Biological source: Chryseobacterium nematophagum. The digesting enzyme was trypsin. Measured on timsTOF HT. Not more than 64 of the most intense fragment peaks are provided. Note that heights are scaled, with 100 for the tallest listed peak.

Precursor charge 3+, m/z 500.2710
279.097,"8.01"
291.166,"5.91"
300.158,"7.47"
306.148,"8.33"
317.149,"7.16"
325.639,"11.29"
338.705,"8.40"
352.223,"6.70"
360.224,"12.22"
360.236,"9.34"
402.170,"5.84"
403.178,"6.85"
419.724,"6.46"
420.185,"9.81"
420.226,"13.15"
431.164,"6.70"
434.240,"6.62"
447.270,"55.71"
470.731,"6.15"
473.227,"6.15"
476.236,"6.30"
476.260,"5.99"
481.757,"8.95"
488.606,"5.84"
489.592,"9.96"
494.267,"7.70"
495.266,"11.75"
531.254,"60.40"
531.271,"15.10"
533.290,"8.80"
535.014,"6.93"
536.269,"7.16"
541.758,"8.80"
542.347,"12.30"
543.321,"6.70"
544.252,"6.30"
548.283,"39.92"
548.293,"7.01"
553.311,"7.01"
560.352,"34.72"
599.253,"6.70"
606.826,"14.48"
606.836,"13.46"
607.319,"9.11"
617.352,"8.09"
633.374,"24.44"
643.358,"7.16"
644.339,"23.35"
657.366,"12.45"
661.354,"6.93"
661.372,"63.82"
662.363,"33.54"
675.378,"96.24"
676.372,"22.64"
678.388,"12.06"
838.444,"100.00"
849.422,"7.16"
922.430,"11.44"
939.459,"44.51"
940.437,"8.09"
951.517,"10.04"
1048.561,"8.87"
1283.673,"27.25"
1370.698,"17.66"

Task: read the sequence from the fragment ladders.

Precursor m/z = 500.2710, charge = 3+, neutral mass = 1497.791 Da.

y fragments, read from the C-terminus, starting with one water and one proton (19.018):
y ion 360.236: +341.218 = an unassigned stretch
y ion 447.270: +87.034 = S
y ion 560.352: +113.082 = L/I
y ion 675.378: +115.026 = D
y ion 838.444: +163.066 = Y
y ion 951.517: +113.073 = L/I
y ion 1283.673: +332.156 = an unassigned stretch
y ion 1370.698: +87.025 = S
Going from the last y ion to the whole peptide (MH+): 128.10 = K

b fragments, read from the N-terminus, starting with one proton (1.007):
b ion 434.240: +433.233 = an unassigned stretch
b ion 548.283: +114.043 = N
b ion 661.372: +113.089 = L/I
b ion 939.459: +278.087 = maybe D + Y, or M + M(+15.99); order not shown

The complement of y 1283.673 lies 218.11 from b 434.240: maybe A + F; order not shown

From these steps alone: KS[gap 218.11]NLYDLS[gap 341.218]. L = Leu or Ile.

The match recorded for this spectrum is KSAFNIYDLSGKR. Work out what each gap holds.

AF weighs 218.106, for the gap of 218.11.
GKR weighs 341.218, for the gap of 341.218.
Peptide mass: 1497.794 Da (calculated).

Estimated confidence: high
Labelled peaks: 838.444: y7+, 675.378: y6+, 661.372: b6+, 531.254: b5-NH3+, 447.270: y4+, 939.459: b8+, 548.283: b5+, 560.352: y5+, 1283.673: y11+, 633.374: a6+, 644.339: b6-NH3+, 1370.698: y12+, 606.826: y10++, 657.366: y6-H2O+, 542.347: y5-H2O+, 922.430: b8-NH3+, 951.517: y8+, 420.185: internal SAFN, 360.236: y3+, 533.290: y9++, 306.148: internal SAF, 279.097: internal YD, 494.267: parent-H2O+++, 643.358: b6-H2O+, 543.321: y5-NH3+, 434.240: b4+, 419.724: y7++, 476.260: y8++